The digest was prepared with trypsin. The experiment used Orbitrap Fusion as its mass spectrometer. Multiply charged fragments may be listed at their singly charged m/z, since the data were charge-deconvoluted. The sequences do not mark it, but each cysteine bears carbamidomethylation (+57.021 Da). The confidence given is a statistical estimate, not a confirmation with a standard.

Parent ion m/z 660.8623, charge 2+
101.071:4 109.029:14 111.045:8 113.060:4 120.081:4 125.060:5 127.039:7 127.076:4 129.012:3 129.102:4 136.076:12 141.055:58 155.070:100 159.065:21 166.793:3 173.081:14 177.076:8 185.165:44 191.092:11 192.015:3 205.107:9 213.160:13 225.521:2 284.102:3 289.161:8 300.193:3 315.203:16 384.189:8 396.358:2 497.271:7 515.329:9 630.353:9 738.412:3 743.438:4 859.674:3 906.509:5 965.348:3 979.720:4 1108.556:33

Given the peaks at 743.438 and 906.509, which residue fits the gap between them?
The distance between the peaks is 163.071, which fits the residue mass of tyrosine (Y), 163.063.

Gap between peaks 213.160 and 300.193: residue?
For a gap of 87.033, the match is serine (S), with residue mass 87.032.

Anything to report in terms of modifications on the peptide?
No modifications to list.

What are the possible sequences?
LVSDYLDLLGGR 99%

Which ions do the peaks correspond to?
185.165 a2, 1108.556 y10, 213.160 b2, 136.076 imm. Y, 630.353 y6, 515.329 y5, 289.161 y3, 906.509 y8, 743.438 y7, 300.193 b3

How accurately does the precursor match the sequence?
The calculated m/z comes out at 660.8615, for an error of +1.2 ppm.

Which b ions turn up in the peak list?
b2 and b3.

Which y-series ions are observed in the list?
y3, y5, y6, y7, y8 and y10.

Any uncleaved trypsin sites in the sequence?
No missed sites.